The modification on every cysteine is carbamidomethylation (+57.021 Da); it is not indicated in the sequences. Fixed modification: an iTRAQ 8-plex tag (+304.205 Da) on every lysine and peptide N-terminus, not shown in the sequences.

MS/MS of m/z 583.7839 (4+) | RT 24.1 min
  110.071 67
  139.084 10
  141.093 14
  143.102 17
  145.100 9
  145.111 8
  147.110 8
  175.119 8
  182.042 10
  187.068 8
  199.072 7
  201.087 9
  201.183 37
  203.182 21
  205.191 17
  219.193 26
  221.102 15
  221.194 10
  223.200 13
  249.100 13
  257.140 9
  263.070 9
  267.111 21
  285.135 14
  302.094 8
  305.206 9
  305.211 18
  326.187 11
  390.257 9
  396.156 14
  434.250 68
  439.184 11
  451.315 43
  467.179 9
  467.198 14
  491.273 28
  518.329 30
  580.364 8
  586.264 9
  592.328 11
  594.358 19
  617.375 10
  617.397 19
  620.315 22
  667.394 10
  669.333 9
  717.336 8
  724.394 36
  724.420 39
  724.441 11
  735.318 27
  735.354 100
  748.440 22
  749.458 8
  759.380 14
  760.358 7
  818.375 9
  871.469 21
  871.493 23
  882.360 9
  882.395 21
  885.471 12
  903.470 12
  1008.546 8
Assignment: EGEDM(+15.99)IAEEHFGSEK
Certainty: 0.99
Mods: oxidation on M5
Formula: C85[13C]14H154N24[15N]2O36S
Theoretical neutral mass: 2331.1150 Da
Precursor mass error: -3.6 ppm
Explained intensity: 48%
Bonds covered: 12 of 14
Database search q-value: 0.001
Observed mass: 2331.106 Da
Assigned peaks: Imm-H = 110.07; int. AE = 201.09; int. EH-H2O = 249.10; int. HF-CO = 257.14; int. DM(+15.99) = 263.07; int. EH = 267.11; int. HF = 285.14; int. EEH = 396.16; b1 = 434.25; y1 = 451.32; b2 = 491.27; y2 = 580.36; a3 = 592.33; b3 = 620.32; y3 = 667.39; y9(2+) = 669.33; b4-H2O = 717.34; y4 = 724.42; b4 = 735.35; y5 = 871.49; b5 = 882.40; y6 = 1008.55

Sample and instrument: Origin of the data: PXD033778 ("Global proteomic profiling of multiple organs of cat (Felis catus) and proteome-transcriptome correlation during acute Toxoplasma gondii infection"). This sample is of Felis catus origin. Experimental condition: time: 7 days post-infection. The proteins underwent trypsin digestion. Data were collected on TripleTOF 5600.